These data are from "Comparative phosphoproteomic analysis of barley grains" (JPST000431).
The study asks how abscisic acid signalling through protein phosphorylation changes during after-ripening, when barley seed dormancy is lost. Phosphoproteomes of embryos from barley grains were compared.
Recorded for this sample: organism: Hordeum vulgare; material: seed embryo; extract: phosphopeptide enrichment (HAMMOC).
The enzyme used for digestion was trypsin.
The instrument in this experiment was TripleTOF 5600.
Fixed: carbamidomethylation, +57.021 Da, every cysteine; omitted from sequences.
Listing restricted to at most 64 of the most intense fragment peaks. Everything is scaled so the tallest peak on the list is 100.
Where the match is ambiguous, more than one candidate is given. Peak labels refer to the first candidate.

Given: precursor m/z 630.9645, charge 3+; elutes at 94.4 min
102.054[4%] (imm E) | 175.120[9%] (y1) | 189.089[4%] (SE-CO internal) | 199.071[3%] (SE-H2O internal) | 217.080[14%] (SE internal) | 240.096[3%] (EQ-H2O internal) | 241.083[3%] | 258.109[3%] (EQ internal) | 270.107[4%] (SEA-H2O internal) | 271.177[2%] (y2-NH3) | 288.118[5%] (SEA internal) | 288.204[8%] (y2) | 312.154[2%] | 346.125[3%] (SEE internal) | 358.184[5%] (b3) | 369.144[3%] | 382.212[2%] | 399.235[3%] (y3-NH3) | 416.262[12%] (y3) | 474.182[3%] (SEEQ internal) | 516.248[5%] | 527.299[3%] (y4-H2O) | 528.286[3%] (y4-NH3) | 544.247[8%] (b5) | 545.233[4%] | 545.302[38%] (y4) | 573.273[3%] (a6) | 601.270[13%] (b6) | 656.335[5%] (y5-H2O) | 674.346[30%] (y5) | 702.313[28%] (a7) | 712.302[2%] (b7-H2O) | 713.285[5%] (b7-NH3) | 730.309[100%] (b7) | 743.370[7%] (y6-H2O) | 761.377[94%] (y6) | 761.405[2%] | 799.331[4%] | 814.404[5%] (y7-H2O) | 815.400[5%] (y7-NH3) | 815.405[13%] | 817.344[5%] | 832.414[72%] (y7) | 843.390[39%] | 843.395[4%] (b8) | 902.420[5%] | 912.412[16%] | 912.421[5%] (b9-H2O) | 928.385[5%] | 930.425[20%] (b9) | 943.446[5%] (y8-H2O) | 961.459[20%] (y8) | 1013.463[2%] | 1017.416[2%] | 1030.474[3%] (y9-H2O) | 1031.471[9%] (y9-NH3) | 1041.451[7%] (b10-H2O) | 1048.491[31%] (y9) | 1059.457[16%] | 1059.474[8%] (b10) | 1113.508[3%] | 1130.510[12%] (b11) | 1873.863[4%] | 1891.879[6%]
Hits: {"NSRGEGEISEASEEQIR": 0.99}
Modifications: none
Chemical formula: C74H123N25O33
Error: +0.1 ppm
Matched intensity: 82%
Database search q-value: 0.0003
Stretches of unproven order: N1-R3, G4-E5